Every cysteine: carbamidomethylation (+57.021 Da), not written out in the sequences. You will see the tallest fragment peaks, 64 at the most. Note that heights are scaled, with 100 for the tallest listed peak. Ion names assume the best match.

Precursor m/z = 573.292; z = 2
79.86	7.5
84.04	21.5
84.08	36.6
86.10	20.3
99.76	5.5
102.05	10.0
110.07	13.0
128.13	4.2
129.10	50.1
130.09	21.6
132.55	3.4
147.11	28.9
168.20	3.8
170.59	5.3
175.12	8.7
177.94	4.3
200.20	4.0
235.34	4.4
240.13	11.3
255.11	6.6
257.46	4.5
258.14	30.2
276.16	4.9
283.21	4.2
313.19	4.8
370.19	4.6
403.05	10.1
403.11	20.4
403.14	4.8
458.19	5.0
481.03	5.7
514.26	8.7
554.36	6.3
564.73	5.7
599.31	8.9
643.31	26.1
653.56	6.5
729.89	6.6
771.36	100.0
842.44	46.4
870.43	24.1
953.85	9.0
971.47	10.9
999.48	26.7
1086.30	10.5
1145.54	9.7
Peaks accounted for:
  147.11 y1 +K
  276.16 y2 +E
  514.26 b4
  643.31 b5 +E
  771.36 b6 +Q
  870.43 b7 +V
  999.48 b8 +E
  129.10 y1-H2O
  130.09 y1-NH3
  258.14 y2-H2O
  255.11 b2-NH3
  842.44 a7
  84.04 imm. E-H2O
  84.08 imm. K-NH3
  86.10 imm. L/I
  102.05 imm. E
Proposed peptides:
* DRLEEQVEK: 0.99
Molecular formula: C47H80N14O19 | Matched intensity: 68% | Species: Schistosoma mansoni

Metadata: The sample under study is from Schistosoma mansoni. The sample: material: esophageal fragment of adult worm; time: adult, 45 days after mouse infection. The enzyme used for digestion was trypsin. The mass spectrometer was Q Exactive HF.